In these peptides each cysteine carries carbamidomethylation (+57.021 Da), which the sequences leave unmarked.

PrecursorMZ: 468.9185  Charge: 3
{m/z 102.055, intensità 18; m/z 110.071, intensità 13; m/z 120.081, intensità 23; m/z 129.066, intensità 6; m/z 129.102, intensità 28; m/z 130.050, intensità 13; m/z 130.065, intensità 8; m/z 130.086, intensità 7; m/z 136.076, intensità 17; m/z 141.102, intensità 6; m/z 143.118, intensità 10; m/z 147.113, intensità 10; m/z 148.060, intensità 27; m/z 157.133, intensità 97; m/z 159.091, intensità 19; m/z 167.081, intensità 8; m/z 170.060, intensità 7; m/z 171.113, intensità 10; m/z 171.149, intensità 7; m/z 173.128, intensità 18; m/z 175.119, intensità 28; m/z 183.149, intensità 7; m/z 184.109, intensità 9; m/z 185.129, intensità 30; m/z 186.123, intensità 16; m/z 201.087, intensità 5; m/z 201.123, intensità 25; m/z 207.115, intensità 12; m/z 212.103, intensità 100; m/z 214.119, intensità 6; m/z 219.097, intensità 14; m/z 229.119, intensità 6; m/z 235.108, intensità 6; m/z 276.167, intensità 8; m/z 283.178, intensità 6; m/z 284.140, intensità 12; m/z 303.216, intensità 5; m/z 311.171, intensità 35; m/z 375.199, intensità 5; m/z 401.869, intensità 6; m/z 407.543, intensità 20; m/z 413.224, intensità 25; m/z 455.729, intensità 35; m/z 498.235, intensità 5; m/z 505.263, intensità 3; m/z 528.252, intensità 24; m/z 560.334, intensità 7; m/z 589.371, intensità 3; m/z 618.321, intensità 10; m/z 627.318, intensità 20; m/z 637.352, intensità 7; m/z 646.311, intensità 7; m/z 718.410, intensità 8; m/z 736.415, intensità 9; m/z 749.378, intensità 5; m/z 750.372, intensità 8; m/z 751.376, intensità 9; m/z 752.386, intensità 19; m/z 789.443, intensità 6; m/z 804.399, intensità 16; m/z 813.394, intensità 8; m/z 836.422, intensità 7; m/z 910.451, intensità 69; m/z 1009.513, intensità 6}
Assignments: 175.119 y1 +R, 276.167 y2 +T, 413.224 y3 +H, 207.115 y3++, 528.252 y4 +D, 627.318 y5 +V, 813.394 y6 +W, 910.451 y7 +P, 455.729 y7++, 1009.513 y8 +V, 505.263 y8++, 407.543 y10+++ +PN, 185.129 b2 +AL, 157.133 a2, 311.171 internal PNV, 498.235 internal PWVD, 110.071 immonium H, 159.091 immonium W
Leading candidate: ALPNVPWVDHTR (0.99)
Formula: C64H97N19O17; Matched intensity: 45%; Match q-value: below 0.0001; Protein: Esterase FrsA (frsA, Q8X7N7); Order taken from the database: A1-L2, P3-N4

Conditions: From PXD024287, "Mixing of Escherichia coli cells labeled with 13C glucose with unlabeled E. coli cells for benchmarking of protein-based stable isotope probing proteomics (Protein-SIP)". Sample origin: Escherichia coli. Recorded for this sample: strain: K-12; material: cell pellet; medium: M9 minimal medium with glucose. Protease: trypsin. Note that the data were acquired on Q Exactive Plus with HCD fragmentation.